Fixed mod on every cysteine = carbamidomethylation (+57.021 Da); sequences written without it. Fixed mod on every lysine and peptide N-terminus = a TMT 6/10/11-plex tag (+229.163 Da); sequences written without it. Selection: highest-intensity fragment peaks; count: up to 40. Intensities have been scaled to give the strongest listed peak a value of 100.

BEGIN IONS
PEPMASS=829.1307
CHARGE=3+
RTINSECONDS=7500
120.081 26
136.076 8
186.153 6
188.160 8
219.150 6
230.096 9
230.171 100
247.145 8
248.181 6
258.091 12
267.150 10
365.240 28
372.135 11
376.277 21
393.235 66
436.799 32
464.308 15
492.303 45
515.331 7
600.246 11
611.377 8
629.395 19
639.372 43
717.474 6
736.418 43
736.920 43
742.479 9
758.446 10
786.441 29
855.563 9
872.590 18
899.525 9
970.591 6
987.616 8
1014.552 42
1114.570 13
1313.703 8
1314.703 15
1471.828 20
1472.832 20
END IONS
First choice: YVFFLDPCNLDLINRK
Conf.: confident
Modifications: only the fixed ones
Formula: C110[13C]8H183N25[15N]2O29S
Calculated mass: 2484.3605 Da
Error: +3.9 ppm
Bonds covered: 9 of 15
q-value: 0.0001
Source protein: Choline transporter-like protein 1 (Slc44a1, Q6X893)
Neutral mass: 2484.370 Da
Residues whose order the peaks leave open: P7-L10, L12-R15
Assignments: 376.277 is y1, 872.590 is y5, 436.799 is y5^2, 987.616 is y6, 1471.828 is y10, 736.418 is y10^2, 393.235 is b1, 492.303 is b2, 639.372 is b3, 786.441 is b4, 899.525 is b5, 1014.552 is b6, 629.395 is y3-NH3, 742.479 is y4-NH3, 855.563 is y5-NH3, 970.591 is y6-NH3, 365.240 is a1, 464.308 is a2, 611.377 is a3, 758.446 is a4, 219.150 is int(VF-CO), 230.096 is int(PC-CO), 247.145 is int(VF), 258.091 is int(PC), 372.135 is int(PCN), 600.246 is int(PCNLD), 120.081 is Imm-F, 136.076 is Imm-Y, 230.171 is intact tag, 736.920 is y10^2 isotope, 1472.832 is y10 isotope

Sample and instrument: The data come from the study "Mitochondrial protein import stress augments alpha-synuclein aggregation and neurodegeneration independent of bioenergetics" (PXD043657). The sample is from Mus musculus. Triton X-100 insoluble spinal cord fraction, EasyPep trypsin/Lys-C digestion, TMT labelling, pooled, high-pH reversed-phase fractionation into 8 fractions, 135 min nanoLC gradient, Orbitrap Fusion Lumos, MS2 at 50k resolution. Sample details: material: spinal cord, Triton X-100 insoluble fraction; extract: 0.5% Triton X-100 insoluble fraction. The proteins were cleaved with trypsin. Acquisition was done on Orbitrap Fusion Lumos.